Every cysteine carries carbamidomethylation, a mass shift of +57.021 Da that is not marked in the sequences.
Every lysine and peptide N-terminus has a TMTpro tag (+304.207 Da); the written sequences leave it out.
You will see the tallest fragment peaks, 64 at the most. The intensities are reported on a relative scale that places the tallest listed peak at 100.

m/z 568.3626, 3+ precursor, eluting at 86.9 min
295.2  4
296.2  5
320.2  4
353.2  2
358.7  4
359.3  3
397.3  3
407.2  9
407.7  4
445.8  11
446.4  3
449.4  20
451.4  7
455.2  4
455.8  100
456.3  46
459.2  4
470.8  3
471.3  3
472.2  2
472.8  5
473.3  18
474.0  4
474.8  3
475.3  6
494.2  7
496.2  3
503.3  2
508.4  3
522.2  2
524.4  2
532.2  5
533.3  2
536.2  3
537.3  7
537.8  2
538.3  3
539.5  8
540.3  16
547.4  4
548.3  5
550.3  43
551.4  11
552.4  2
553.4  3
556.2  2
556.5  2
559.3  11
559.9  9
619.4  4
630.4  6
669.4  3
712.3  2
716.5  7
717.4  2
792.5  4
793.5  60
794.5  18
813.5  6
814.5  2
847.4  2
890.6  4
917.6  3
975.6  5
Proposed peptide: LIVYPPPPAK
Confidence: very high, 99%
PTMs: only the fixed ones; Chemical formula: C71[13C]14H137N13[15N]4O18; Precursor mass error: -1.1 ppm; Share of listed intensity explained: 43%; Protein: Sentrin-specific protease 6 (SENP6, Q9GZR1); Stretches of unproven order: L1-V3, P8-A9
Peak annotations: y5²⁺ (407.2) | b5²⁺ (445.8) | y1 (451.4) | y6²⁺ (455.8) | y7²⁺ (537.3) | y3 (619.4) | b3 (630.4) | y4 (716.5) | y4 M+1 (717.4) | b4 (793.5) | b4 M+1 (794.5) | y5 (813.5) | y5 M+1 (814.5) | b5 (890.6)

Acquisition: The sample was taken from Homo sapiens. Experimental condition: strain: Ramos; material: cells; extract: streptavidin enrichment of probe-labelled proteins (protein-directed ABPP); method: TMT multiplex, MS3, Orbitrap; multiplexed conditions: DMSO or competitors FWG-1A, FWG-1B, FWG-2A, FWG-2B (50 µM, 3 h) followed by alkyne probes FWG-3A, FWG-3B, FWG-4A, FWG-4B (10 µM, 1 h); fraction: 01. For digestion, trypsin was used. Frag. method: CID. Low-resolution MS/MS; allow 0.5 m/z on fragment masses.